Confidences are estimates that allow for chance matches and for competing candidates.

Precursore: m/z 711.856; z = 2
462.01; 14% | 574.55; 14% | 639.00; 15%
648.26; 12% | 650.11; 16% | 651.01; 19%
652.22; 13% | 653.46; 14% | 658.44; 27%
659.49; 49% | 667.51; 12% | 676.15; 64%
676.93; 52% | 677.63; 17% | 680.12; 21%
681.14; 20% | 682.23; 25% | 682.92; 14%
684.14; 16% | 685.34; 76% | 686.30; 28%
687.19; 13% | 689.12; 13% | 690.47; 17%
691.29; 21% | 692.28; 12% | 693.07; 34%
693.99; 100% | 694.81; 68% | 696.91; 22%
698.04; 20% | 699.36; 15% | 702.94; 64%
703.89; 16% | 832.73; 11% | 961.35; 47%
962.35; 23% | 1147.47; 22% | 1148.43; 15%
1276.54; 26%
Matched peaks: 462.01 is y3 +WEK | 685.34 is b6 | 961.35 is b8 +YI | 1147.47 is b9 +W | 1276.54 is b10 +E | 702.94 is parent-H2O^2 | 686.30 is b6 iso1 | 962.35 is b8 iso1 | 1148.43 is b9 iso1
Best match: VNERGEYIWEK (fairly confident, 90%)
Modifications: none
Molecular formula: C64H95N17O20
Explained intensity: 29%
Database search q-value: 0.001
Observed mass: 1421.697 Da
Stretches of unproven order: V1-E6, Y7-I8

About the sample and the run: The digestion used trypsin. Note that fragmentation was by CID. The fragment scans are low resolution (about ±0.5 m/z).